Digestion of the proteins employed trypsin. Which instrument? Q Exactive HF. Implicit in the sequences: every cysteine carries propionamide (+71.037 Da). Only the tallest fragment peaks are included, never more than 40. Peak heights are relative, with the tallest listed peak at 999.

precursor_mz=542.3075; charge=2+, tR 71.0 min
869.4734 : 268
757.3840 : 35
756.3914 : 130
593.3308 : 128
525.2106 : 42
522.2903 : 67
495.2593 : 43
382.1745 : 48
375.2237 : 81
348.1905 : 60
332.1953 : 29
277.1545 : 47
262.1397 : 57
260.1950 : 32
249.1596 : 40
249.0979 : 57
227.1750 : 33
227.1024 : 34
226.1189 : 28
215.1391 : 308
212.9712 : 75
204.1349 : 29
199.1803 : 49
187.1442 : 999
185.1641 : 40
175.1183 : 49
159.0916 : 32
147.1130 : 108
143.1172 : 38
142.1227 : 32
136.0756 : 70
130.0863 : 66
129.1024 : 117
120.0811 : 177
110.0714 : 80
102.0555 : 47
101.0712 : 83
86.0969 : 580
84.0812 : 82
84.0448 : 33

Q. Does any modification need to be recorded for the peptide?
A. No, nothing to report.

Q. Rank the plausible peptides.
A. TILYAFLDK 99%

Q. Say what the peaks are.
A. 84.0812 (immonium K-NH3); 86.0969 (immonium L/I); 120.0811 (immonium F); 129.1024 (y1-H2O+); 130.0863 (y1-NH3+); 136.0756 (immonium Y); 147.1130 (y1+); 187.1442 (a2+); 199.1803 (internal IL-CO); 215.1391 (b2+); 227.1750 (internal IL); 249.1596 (internal LY-CO); 262.1397 (y2+); 277.1545 (internal LY); 332.1953 (internal AFL); 348.1905 (internal LYA); 375.2237 (y3+); 382.1745 (internal YAF); 495.2593 (internal LYAF); 522.2903 (y4+); 593.3308 (y5+); 756.3914 (y6+); 869.4734 (y7+)